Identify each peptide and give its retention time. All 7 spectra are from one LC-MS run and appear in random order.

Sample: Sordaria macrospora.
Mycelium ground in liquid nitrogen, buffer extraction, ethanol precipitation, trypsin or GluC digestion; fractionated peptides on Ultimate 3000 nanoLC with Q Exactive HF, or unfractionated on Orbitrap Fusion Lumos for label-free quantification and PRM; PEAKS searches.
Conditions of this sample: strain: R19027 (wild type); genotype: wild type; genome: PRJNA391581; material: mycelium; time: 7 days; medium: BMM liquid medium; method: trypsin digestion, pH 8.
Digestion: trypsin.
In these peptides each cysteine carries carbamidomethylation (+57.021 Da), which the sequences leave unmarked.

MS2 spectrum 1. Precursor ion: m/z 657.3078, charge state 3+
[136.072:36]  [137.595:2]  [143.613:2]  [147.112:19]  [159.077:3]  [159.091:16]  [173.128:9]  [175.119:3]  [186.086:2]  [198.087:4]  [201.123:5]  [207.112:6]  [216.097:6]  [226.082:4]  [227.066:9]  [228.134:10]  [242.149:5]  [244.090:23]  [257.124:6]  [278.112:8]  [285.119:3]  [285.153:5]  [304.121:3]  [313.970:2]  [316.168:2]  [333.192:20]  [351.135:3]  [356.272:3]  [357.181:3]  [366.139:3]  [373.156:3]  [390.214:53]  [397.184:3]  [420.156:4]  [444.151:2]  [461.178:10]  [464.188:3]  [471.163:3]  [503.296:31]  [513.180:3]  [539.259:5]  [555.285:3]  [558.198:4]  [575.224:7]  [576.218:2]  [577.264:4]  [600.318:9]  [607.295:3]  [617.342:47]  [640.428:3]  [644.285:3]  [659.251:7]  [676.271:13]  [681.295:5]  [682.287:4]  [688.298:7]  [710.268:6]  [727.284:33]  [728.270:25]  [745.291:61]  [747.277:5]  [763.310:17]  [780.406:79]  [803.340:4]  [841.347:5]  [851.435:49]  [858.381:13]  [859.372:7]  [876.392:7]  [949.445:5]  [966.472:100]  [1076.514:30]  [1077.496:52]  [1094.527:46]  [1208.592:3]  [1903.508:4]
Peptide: AGQGM(ox)NTSIQDAYNLGWK (prob. 0.99)
Ion assignments:
147.112 → y1
159.091 → imm(W)
173.128 → SI-CO internal
186.086 → GQ internal
198.087 → NT-H2O internal
201.123 → SI internal
216.097 → NT internal
228.134 → NL internal
242.149 → IQ internal
257.124 → b3
278.112 → YN internal
285.153 → NLG internal
316.168 → y2-NH3
333.192 → y2
390.214 → y3
397.184 → b5-CH4SO
420.156 → GM(ox)NT internal
444.151 → b5-NH3
461.178 → b5
503.296 → y4
539.259 → y9-NH3^2
558.198 → b6-NH3
575.224 → b6
600.318 → y5-NH3
617.342 → y5
659.251 → b7-NH3
676.271 → b7
745.291 → b8-H2O
763.310 → b8
780.406 → y6
851.435 → y7
858.381 → b9-H2O
859.372 → b9-NH3
876.392 → b9
949.445 → y8-NH3
966.472 → y8
1076.514 → y9-H2O
1077.496 → y9-NH3
1094.527 → y9
Retention time: 53.3 min

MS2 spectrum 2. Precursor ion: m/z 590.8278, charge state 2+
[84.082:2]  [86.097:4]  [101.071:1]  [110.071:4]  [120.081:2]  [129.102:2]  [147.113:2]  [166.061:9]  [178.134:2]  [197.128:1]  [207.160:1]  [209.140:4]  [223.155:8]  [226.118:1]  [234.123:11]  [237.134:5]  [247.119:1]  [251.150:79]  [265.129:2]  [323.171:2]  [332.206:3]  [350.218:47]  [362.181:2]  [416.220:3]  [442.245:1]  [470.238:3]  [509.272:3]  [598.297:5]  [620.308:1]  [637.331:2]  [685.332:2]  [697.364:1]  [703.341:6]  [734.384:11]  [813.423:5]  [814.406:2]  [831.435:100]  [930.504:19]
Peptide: LHVPPQFQSK (prob. 0.99)
Ion assignments:
84.082 → imm(K-NH3)
86.097 → imm(L/I)
101.071 → imm(Q)
110.071 → imm(H)
120.081 → imm(F)
129.102 → y1-H2O
147.113 → y1
197.128 → VP internal
209.140 → HV-CO internal
223.155 → a2
226.118 → PQ internal
237.134 → HV internal
251.150 → b2
323.171 → PPQ internal
332.206 → b3-H2O
350.218 → b3
416.220 → y7^2
470.238 → PPQF internal
509.272 → y4
598.297 → PPQFQ internal
620.308 → y5-NH3
637.331 → y5
685.332 → PPQFQS internal
734.384 → y6
813.423 → y7-H2O
814.406 → y7-NH3
831.435 → y7
930.504 → y8
Retention time: 25.7 min

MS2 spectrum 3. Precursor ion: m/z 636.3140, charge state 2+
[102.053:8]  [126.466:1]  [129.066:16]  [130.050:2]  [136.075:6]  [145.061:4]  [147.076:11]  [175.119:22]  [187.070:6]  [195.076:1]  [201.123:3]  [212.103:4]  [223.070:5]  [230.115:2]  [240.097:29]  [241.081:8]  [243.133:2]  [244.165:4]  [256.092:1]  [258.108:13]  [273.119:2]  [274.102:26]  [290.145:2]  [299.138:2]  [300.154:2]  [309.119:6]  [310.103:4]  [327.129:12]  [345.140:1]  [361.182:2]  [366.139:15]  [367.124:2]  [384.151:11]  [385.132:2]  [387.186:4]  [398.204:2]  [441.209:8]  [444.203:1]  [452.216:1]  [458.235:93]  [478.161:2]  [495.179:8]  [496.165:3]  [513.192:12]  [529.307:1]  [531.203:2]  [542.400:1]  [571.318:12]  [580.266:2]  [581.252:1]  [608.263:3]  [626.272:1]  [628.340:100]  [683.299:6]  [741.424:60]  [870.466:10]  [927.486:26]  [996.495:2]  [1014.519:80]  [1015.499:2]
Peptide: EQSGELGLPADR (prob. 0.99)
Ion assignments:
145.061 → SG internal
175.119 → y1
187.070 → GE internal
230.115 → a2
240.097 → b2-H2O
241.081 → b2-NH3
243.133 → EL internal
256.092 → SGE-H2O internal
258.108 → b2
273.119 → y2-NH3
274.102 → SGE internal
290.145 → y2
300.154 → GEL internal
327.129 → b3-H2O
345.140 → b3
361.182 → y3
384.151 → b4-H2O
385.132 → b4-NH3
387.186 → SGEL internal
441.209 → y4-NH3
458.235 → y4
513.192 → b5-H2O
531.203 → b5
571.318 → y5
626.272 → b6-H2O
628.340 → y6
683.299 → b7-H2O
741.424 → y7
870.466 → y8
927.486 → y9
1014.519 → y10
Retention time: 31.6 min

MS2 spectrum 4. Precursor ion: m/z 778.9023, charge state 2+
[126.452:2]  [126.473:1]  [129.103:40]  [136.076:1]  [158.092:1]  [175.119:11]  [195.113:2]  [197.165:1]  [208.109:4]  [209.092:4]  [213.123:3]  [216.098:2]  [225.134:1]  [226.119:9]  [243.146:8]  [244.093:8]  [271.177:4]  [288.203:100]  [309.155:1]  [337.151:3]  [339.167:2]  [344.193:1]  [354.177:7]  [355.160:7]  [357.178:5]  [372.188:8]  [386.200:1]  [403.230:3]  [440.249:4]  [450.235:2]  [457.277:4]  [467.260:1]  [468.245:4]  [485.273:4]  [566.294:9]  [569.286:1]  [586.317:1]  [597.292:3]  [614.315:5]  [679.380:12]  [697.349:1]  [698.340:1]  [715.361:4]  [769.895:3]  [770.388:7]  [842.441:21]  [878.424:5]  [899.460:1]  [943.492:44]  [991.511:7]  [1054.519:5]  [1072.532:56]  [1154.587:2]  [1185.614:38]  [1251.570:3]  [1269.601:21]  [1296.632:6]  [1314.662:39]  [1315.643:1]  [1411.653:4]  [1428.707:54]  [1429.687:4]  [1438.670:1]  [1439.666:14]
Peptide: KNELETYIYDLR (prob. 0.99)
Ion assignments:
136.076 → imm(Y)
158.092 → y1-NH3
175.119 → y1
216.098 → NE-CO internal
225.134 → b2-H2O
226.119 → b2-NH3
243.146 → b2
244.093 → NE internal
271.177 → y2-NH3
288.203 → y2
339.167 → NEL-H2O internal
344.193 → a3
354.177 → b3-H2O
355.160 → b3-NH3
357.178 → NEL internal
372.188 → b3
386.200 → y3-NH3
403.230 → y3
457.277 → a4
467.260 → b4-H2O
468.245 → b4-NH3
485.273 → b4
566.294 → y4
586.317 → a5
597.292 → b5-NH3
614.315 → b5
679.380 → y5
697.349 → b6-H2O
698.340 → b6-NH3
715.361 → b6
769.895 → precursor-H2O^2
770.388 → precursor-NH3^2
842.441 → y6
878.424 → b7
943.492 → y7
991.511 → b8
1054.519 → y8-H2O
1072.532 → y8
1154.587 → b9
1185.614 → y9
1269.601 → b10
1314.662 → y10
1428.707 → y11
Retention time: 56.0 min

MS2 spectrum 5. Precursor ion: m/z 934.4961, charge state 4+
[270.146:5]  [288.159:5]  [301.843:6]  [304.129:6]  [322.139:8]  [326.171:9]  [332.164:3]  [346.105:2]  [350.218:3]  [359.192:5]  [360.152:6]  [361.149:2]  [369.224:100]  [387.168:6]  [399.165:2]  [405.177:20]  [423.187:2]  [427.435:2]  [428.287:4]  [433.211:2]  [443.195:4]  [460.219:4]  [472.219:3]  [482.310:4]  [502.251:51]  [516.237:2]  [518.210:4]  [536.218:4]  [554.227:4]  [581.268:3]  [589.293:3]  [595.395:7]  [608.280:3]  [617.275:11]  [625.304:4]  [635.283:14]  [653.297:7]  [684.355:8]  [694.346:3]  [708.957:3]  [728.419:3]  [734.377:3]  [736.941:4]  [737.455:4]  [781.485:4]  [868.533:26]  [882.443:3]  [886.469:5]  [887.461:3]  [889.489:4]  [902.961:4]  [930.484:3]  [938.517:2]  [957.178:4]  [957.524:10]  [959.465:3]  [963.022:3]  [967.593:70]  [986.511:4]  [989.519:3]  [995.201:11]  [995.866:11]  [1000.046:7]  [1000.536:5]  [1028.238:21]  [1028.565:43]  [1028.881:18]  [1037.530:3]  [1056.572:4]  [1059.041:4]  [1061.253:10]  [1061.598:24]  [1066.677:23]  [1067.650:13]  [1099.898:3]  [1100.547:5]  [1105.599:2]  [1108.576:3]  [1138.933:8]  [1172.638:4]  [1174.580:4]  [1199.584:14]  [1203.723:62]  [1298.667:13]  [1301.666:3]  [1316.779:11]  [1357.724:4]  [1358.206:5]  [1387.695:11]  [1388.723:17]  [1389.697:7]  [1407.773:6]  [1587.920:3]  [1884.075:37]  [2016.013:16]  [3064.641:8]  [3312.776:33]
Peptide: GYTTMVVNGFNRPSVLDGPAADGVIHVVSSVLIPPR (prob. 0.99)
Ion assignments:
304.129 → b3-H2O
322.139 → b3
332.164 → TMV internal
350.218 → VIH internal
369.224 → y3
405.177 → b4-H2O
423.187 → b4
433.211 → TTMV internal
482.310 → y4
536.218 → b5-H2O
554.227 → b5
595.395 → y5
625.304 → a6
635.283 → b6-H2O
653.297 → b6
736.941 → y14^2
781.485 → y7
868.533 → y8
957.178 → y28^3
967.593 → y9
995.201 → y29^3
1000.046 → y20^2
1028.238 → y30^3
1028.565 → y30^3 13C
1061.253 → y31^3
1066.677 → y10
1203.723 → y11
1316.779 → y12
1587.920 → y15
1884.075 → y19
3064.641 → y30-H2O
3312.776 → y32
Retention time: 95.9 min

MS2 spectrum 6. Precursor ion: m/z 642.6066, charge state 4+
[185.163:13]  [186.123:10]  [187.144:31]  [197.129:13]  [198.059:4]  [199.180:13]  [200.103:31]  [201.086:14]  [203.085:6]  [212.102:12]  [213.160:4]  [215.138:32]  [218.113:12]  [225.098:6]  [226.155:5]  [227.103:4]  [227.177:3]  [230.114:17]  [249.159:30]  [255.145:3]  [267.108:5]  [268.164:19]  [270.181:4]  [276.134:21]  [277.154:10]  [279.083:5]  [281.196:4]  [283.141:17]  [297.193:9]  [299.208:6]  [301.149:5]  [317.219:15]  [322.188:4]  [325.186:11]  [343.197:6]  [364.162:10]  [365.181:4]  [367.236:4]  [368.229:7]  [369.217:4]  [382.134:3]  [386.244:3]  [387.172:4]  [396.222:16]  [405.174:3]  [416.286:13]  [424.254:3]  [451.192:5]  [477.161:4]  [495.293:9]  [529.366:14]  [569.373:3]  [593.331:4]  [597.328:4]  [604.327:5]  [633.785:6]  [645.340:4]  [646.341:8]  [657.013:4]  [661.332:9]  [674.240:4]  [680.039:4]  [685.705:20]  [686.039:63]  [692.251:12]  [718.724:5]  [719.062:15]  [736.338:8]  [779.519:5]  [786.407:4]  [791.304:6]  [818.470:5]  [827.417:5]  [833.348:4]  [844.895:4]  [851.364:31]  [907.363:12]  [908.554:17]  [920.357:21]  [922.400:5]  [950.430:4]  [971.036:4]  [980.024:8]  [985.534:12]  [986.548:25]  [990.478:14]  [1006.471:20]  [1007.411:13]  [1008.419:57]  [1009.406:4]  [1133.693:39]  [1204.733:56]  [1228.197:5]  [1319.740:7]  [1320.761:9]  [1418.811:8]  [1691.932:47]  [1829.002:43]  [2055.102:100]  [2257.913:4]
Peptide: AGATLVPEHSWVDAPKEHIIVGLK (prob. 0.99)
Ion assignments:
200.103 → b3
212.102 → GAT-H2O internal
230.114 → GAT internal
270.181 → IVG internal
283.141 → b4-H2O
297.193 → APK internal
299.208 → y3-H2O
301.149 → b4
317.219 → y3
343.197 → GATL internal
364.162 → PEH internal
396.222 → b5-H2O
416.286 → y4
451.192 → PEHS internal
495.293 → b6-H2O
529.366 → y5
685.705 → y18^3
718.724 → y19^3
736.338 → PEHSWV internal
779.519 → y7
908.554 → y8
1133.693 → y10
1204.733 → y11
1418.811 → y13
1691.932 → y15
1829.002 → y16
2055.102 → y18
Retention time: 53.6 min

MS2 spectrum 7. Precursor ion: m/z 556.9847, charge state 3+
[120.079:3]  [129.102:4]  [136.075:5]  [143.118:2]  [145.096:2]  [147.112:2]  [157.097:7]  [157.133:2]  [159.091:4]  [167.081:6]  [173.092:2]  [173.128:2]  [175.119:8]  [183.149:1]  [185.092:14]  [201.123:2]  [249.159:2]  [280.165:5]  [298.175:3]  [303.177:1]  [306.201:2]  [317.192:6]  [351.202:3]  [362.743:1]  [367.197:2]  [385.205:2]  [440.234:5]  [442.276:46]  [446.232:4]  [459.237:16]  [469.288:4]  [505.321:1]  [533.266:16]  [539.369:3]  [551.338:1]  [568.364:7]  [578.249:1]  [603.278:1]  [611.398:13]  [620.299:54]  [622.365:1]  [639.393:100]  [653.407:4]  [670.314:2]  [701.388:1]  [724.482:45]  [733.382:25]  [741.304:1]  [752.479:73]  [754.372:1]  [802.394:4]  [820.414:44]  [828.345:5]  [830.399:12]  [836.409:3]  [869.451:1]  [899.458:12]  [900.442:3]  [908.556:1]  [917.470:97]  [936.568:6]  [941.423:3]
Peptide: LRQAVAIPSISSEAAR (prob. 0.99)
Ion assignments:
157.097 → PS-CO internal
167.081 → PS-H2O internal
173.128 → SI-CO internal
175.119 → y1
185.092 → PS internal
201.123 → SI internal
280.165 → IPS-H2O internal
298.175 → IPS internal
317.192 → y3
367.197 → y7^2
385.205 → PSIS internal
446.232 → y4
459.237 → y9^2
469.288 → b4
533.266 → y5
603.278 → y6-NH3
611.398 → a6
620.299 → y6
622.365 → b6-NH3
639.393 → b6
724.482 → a7
733.382 → y7
752.479 → b7
820.414 → y8
899.458 → y9-H2O
900.442 → y9-NH3
917.470 → y9
936.568 → b9
Retention time: 39.8 min